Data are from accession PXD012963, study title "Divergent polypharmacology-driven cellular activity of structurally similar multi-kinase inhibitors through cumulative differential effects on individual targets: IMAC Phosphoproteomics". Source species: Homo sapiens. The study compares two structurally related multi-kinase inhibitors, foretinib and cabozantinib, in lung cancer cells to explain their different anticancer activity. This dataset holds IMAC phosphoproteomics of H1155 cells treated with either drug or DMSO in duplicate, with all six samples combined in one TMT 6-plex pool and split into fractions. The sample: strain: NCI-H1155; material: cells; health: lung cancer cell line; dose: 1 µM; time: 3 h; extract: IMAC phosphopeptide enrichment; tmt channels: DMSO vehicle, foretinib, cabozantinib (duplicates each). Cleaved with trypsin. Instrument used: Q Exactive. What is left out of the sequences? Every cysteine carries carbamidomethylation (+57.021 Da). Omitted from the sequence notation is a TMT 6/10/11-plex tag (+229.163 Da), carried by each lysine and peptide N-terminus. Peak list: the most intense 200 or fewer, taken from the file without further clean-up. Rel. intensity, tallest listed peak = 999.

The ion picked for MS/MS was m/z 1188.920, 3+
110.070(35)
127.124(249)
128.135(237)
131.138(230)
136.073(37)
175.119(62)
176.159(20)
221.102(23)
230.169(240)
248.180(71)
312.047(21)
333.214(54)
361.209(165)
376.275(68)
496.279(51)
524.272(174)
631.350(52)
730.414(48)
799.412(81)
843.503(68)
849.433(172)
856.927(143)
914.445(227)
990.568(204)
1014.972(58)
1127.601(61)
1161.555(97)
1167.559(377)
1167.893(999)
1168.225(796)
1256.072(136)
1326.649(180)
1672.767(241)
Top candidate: MYPIDFEKDDDSNFHM(ox)DFIVAASNLR
How sure: 90%
Mods: oxidation on M16 | Molecular formula: C153[13C]8H240N36[15N]2O49S2 | Theoretical neutral mass: 3563.7107 Da | Intensity explained: 46% | Source protein: Ubiquitin-like modifier-activating enzyme 1 (UBA1, P22314) | Protein's organism: Homo sapiens | Residues whose order the peaks leave open: P3-D5, F6-D9, S12-N13, F14-D17, A21-L25
Assigned peaks: 110.070 -> Imm-H, 127.124 -> reporter ion, 128.135 -> reporter ion, 131.138 -> reporter ion, 136.073 -> Imm-Y, 175.119 -> y1, 230.169 -> intact tag, 333.214 -> a1, 361.209 -> b1, 496.279 -> a2, 524.272 -> b2, 631.350 -> y6, 730.414 -> y7, 799.412 -> b9++, 843.503 -> y8, 849.433 -> b5, 856.927 -> b10++, 914.445 -> b11++, 990.568 -> y9, 1014.972 -> b13++